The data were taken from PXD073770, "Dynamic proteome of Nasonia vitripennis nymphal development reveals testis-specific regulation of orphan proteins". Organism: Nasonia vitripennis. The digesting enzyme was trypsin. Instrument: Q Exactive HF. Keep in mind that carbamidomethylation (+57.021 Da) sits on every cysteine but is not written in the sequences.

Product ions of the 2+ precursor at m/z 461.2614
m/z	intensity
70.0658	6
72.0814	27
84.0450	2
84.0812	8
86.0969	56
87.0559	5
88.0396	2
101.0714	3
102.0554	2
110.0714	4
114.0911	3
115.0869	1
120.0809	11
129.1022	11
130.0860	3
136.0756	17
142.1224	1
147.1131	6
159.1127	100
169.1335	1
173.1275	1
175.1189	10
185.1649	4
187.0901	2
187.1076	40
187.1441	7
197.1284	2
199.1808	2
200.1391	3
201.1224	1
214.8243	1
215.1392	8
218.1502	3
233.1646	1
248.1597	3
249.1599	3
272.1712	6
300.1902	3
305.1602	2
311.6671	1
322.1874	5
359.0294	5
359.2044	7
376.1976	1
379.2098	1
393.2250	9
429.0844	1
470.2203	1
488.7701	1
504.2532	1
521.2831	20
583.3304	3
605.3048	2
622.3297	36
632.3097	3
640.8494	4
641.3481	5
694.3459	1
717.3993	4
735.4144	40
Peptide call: SVLTQAFR (99%)
Modified residues: none | Chemical formula: C41H68N12O12 | Calculated mass: 920.5080 Da | Precursor mass error: +0.3 ppm | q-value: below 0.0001 | Protein: Asparagine--tRNA ligase, cytoplasmic (100117945, A0A7M7Q0Y8) | Residues: 257-264 | Species: Nasonia vitripennis | Precursor neutral mass: 920.508 Da | Residues the ladder does not order: S1-V2
Assignments: a2 159.1127 | L/I immonium 86.0969 | y6 735.4144 | b2 187.1076 | y5 622.3297 | V immonium 72.0814 | y4 521.2831 | F immonium 120.0809 | y1 175.1189 | y3 393.2250 | int. LT 215.1392 | y6-18^2 359.2044 | int. LT-28 187.1441 | y2 322.1874 | y6-18 717.3993 | b3 300.1902 | Q immonium 101.0714 | int. LT-18 197.1284 | Q-17 immonium 84.0450 | y2-17 305.1602 | y5-17 605.3048 | y4-17 504.2532 | y5^2 311.6671 | y3-17 376.1976